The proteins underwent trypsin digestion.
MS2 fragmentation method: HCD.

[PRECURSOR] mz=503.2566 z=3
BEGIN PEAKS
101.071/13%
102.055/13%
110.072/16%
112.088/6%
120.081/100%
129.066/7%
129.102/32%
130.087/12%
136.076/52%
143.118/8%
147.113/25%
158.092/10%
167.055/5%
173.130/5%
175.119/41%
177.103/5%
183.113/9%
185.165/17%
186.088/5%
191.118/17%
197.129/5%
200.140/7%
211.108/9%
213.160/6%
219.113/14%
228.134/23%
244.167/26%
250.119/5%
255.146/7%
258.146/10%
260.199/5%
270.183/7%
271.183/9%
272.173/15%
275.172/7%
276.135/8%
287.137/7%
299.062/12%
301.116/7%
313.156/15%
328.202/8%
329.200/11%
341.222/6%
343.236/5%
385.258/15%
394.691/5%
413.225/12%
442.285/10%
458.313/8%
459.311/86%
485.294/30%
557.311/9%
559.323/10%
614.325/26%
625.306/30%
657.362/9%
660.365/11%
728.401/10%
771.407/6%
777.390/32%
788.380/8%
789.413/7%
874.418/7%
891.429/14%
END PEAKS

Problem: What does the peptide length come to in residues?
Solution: Number of residues: 13.

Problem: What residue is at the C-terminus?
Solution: Arginine, R.

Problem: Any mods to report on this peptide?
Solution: Yes, modified as follows: carbamidomethylation on C1.

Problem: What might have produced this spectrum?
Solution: C[Carbamidomethyl]KSKINYGGDIPR, 0.90

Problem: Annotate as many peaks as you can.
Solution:
112.088: R-NH3 immonium
136.076: Y immonium
158.092: y1-NH3
175.119: y1
255.146: y2-NH3
272.173: y2
385.258: y3
557.311: y5
614.325: y6
777.390: y7
874.418: y8-NH3
891.429: y8

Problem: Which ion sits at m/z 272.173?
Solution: At m/z 272.173: y2, corresponding to the last 2 residues (PR), charge 1+.